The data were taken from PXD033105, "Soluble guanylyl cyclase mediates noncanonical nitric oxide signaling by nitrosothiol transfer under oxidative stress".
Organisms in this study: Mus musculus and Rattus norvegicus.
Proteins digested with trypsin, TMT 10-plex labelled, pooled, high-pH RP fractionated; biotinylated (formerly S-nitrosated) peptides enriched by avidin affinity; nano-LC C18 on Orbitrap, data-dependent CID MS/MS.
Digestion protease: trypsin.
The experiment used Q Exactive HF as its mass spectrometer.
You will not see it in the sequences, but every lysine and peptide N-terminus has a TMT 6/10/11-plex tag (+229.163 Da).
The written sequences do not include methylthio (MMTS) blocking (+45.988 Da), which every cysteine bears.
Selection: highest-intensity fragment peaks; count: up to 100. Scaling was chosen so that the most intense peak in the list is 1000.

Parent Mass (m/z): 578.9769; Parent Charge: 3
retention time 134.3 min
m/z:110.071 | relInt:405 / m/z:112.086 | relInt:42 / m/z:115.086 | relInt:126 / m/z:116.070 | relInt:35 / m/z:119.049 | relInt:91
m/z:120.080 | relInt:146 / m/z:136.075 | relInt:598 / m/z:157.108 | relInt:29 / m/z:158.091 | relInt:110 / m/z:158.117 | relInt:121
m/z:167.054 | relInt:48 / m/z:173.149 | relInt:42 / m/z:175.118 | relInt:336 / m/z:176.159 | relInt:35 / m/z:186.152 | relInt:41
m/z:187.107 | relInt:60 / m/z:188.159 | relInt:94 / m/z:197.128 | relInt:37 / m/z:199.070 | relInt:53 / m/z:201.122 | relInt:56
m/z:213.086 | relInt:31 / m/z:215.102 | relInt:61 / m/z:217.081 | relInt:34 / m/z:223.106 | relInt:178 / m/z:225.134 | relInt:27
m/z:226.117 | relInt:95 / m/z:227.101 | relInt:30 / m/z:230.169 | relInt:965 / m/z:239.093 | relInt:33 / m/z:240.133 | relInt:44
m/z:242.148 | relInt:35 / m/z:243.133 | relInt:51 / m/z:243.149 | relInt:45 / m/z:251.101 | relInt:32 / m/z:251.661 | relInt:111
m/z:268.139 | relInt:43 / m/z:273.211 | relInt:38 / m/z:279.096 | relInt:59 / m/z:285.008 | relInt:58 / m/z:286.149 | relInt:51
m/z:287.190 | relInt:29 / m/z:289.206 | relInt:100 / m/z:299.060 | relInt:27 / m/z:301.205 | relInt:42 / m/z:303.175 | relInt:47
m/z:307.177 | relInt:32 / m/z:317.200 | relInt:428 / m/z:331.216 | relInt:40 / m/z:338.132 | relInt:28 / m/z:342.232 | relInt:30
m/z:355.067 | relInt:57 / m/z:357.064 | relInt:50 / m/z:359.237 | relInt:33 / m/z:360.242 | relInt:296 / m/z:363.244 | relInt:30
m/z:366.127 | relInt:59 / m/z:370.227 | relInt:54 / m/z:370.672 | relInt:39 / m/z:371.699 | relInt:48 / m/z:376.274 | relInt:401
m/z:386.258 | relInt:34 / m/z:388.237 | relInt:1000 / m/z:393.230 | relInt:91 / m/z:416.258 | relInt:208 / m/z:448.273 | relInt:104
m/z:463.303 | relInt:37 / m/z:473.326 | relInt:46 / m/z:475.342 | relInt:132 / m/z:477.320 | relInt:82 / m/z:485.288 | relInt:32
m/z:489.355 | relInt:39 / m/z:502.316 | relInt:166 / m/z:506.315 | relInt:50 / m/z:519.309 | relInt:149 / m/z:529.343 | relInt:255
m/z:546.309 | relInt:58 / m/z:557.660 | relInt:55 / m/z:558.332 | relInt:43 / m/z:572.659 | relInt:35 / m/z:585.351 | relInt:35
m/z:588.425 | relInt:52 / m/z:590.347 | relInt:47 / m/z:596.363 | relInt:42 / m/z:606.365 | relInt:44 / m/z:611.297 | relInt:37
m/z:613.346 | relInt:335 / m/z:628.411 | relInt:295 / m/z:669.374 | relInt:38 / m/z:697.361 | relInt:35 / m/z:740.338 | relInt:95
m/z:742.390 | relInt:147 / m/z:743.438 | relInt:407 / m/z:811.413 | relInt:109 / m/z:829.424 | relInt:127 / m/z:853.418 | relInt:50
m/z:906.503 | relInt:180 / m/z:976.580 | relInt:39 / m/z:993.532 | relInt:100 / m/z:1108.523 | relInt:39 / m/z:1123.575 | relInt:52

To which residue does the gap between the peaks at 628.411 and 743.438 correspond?
The step is 115.027; aspartate (D) has residue mass 115.027 and matches it.

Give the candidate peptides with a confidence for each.
SAPQESYDVILQR, probability 99%

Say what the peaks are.
388.237 [b2], 230.169 [intact tag], 136.075 [Imm-Y], 317.200 [b1], 743.438 [y6], 175.118 [y1], 613.346 [b4], 360.242 [a2], 628.411 [y5], 529.343 [y4], 416.258 [y3], 906.503 [y7], 223.106 [int. SY-28], 742.390 [b5], 829.424 [b6], 158.091 [y1-17], 811.413 [b6-18], 993.532 [y8], 289.206 [a1], 226.117 [int. PQ], 215.102 [int. DV], 187.107 [int. DV-28], 366.127 [int. SYD], 279.096 [int. YD], 370.227 [b2-18], 199.070 [int. ES-18], 286.149 [y2-17], 303.175 [y2], 112.086 [Imm-R-17], 585.351 [a4], 242.148 [int. LQ], 217.081 [int. ES], 485.288 [b3], 251.101 [int. SY], 157.108 [y1-18]

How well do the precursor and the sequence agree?
Against the calculated m/z of 578.9790, the error is -3.6 ppm.

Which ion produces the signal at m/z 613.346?
m/z 613.346 is b4: the first 4 residues (SAPQ), charge 1+.

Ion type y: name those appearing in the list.
y1, y2, y3, y4, y5, y6, y7 and y8.